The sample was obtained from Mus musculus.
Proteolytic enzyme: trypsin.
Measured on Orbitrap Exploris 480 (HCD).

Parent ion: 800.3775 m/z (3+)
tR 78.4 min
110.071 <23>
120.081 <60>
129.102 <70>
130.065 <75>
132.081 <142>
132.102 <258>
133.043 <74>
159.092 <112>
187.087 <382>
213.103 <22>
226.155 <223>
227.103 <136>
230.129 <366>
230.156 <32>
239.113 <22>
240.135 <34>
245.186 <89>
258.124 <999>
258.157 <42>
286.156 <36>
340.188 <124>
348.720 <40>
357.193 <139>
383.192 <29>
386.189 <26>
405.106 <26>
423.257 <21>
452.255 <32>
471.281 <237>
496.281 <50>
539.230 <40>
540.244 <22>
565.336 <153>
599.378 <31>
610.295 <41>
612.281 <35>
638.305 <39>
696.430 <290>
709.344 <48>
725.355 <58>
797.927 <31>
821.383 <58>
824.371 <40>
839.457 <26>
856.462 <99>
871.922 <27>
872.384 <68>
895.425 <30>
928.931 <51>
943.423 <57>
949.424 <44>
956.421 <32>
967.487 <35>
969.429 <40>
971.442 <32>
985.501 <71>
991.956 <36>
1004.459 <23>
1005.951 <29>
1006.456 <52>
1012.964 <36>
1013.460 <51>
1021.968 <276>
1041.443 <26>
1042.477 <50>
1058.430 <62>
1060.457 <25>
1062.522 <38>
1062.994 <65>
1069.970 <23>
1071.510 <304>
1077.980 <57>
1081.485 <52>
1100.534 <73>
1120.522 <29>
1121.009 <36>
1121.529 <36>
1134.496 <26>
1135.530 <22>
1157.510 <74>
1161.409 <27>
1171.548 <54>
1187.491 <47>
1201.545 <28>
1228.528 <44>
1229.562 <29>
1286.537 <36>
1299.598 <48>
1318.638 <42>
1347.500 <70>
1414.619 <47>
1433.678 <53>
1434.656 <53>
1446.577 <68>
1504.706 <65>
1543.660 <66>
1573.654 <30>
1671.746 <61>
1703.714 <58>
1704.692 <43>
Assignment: AWVWNTHADFADEC[+57.0215]PKPELL
Reliability: 0.99
Molecular formula: C110H155N27O32S
Precursor error: +2.3 ppm
Share of listed intensity explained: 66%
Bonds covered: 16 of 19
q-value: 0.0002
Species: Mus musculus
Measured neutral mass: 2398.111 Da
Labelled peaks: 132.102 y1+; 245.186 y2+; 471.281 y4+; 599.378 y5+; 696.430 y6+; 348.720 y6++; 856.462 y7+; 985.501 y8+; 1100.534 y9+; 1318.638 y11+; 1433.678 y12+; 1504.706 y13+; 821.383 y14++; 928.931 y16++; 1021.968 y17++; 1071.510 y18++; 258.124 b2+; 357.193 b3+; 895.425 b7+; 1081.485 b9+; 1299.598 b11+; 1414.619 b12+; 1543.660 b13+; 1703.714 b14+; 1013.460 b17++; 1077.980 b18++; 967.487 y8-H2O+; 1012.964 y17-H2O++; 1062.994 y18-NH3++; 949.424 b8-NH3+; 956.421 b16-NH3++; 1004.459 b17-H2O++; 230.129 a2+; 226.155 int. PK; 227.103 int. PE; 239.113 int. TH; 286.156 int. WV; 340.188 int. PEL; 386.189 int. C[+57.0215]PK; 405.106 int. DEC[+57.0215]; 452.255 int. PKPE; 565.336 int. PKPEL; 110.071 immonium H; 120.081 immonium F; 133.043 immonium C(cam); 159.092 immonium W